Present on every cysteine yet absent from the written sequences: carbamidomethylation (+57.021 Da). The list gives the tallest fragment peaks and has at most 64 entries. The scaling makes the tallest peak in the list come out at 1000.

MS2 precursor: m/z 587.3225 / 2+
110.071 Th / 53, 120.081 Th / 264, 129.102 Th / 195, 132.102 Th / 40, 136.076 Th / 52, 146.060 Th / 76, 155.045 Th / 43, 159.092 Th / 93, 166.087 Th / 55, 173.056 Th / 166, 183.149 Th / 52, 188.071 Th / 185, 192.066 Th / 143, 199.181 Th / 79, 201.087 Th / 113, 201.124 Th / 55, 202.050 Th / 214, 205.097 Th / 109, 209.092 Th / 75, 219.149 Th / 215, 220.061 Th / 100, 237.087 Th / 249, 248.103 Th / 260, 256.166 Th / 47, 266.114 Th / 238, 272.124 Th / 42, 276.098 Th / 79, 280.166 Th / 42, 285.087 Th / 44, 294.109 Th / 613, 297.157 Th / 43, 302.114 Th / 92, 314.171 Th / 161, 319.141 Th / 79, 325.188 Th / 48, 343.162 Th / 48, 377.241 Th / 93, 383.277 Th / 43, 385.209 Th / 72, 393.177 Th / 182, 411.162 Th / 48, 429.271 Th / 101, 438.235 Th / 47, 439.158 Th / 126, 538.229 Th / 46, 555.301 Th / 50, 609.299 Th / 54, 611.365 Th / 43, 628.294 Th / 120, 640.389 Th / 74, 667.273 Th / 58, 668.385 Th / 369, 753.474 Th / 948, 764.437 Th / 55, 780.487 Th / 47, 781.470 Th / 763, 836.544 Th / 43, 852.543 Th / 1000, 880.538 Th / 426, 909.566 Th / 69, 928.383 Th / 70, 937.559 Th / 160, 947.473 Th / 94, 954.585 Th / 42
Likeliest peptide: IIRNGGGIVGW(+31.99)
Assignment confidence: high
Precursor error: +0.2 ppm | Bonds covered: 7 of 10 | From protein: Pescadillo homolog (lpd-7, Q95Y89) | Location: 333-343
Explained peaks: 159.092 imm W, 199.181 a(2), 237.087 y(1), 276.098 y(2)-H2O, 294.109 y(2), 383.277 b(3), 393.177 y(3), 611.365 b(6), 640.389 a(7), 668.385 b(7), 753.474 a(8), 764.437 b(8)-NH3, 781.470 b(8), 852.543 a(9), 880.538 b(9), 909.566 a(10), 937.559 b(10), 947.473 y(9)

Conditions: Organism(s): Caenorhabditis elegans. The sample: strain: syp-4::ha(ie29); gfp::cosa-1(meIs8); genotype: HA-tagged SYP-4, GFP-tagged COSA-1; material: meiotic nuclei from germline; time: young adult (48 hours after L1); medium: peptone-enriched nematode growth medium with E. coli OP50; treatment: bait: anti-HA antibody (SYP-4::HA); extract: anti-HA immunoprecipitation, in-gel digestion. For digestion, chymotrypsin was used.